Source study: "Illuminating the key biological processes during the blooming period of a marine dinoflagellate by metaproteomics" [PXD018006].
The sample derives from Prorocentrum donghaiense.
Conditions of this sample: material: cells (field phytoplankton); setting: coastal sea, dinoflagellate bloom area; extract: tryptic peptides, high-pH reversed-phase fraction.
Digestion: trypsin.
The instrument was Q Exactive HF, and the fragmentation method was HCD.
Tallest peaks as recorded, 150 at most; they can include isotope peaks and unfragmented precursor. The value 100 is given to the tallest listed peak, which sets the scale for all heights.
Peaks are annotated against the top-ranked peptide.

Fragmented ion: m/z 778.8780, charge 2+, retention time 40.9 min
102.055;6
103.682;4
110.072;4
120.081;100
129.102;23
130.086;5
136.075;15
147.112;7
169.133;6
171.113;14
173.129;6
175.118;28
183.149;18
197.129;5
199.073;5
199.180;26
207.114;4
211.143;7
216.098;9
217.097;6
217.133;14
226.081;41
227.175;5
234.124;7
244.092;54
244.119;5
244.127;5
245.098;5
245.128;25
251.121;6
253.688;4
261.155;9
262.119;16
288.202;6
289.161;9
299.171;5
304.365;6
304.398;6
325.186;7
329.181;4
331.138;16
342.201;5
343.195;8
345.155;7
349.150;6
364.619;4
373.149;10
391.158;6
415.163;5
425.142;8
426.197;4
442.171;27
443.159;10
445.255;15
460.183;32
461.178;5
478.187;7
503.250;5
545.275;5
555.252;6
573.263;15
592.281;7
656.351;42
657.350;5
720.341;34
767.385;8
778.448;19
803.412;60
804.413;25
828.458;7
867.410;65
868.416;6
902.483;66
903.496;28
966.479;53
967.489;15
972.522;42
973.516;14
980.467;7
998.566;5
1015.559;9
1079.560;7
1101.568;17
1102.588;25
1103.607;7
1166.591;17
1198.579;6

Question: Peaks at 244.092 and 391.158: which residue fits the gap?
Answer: gap=147.066; residue=phenylalanine (F); residue mass=147.068

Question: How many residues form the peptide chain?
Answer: 14 residues long.

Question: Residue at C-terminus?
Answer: Arginine, written R.

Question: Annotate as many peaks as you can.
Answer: y(1) = 175.118, y(2) = 289.161, y(4) = 445.255, y(5) = 592.281, y(7) = 720.341, y(8) = 867.410, y(9) = 966.479, y(10) = 1079.560, y(11) = 1166.591, b(2) = 244.092, b(3) = 391.158, b(4) = 478.187, y(8)-CH4SO = 803.412, y(9)-CH4SO = 902.483, y(10)-CH4SO = 1015.559, y(11)-CH4SO = 1102.588, b(2)-H2O = 226.081, b(3)-H2O = 373.149, b(4)-H2O = 460.183, b(5)-H2O = 573.263, a(1) = 102.055, a(2) = 216.098, internal-NF-CO = 234.124, internal-NF = 262.119, internal-NFS-H2O = 331.138, internal-NFS = 349.150, imm(F) = 120.081, b(2) isotope = 245.098, y(8)-CH4SO isotope = 804.413, y(8) isotope = 868.416, y(9) isotope = 967.489

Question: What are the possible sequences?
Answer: {"ENFSIVFGAM[Oxidation]GVNR": "99%"}

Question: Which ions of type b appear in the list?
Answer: b2, b3 and b4.

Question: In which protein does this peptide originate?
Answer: Vacuolar proton pump subunit B (PCOR1329_LOCUS85538, A0ABN9YG72, Prorocentrum cordatum), residues 199 to 212.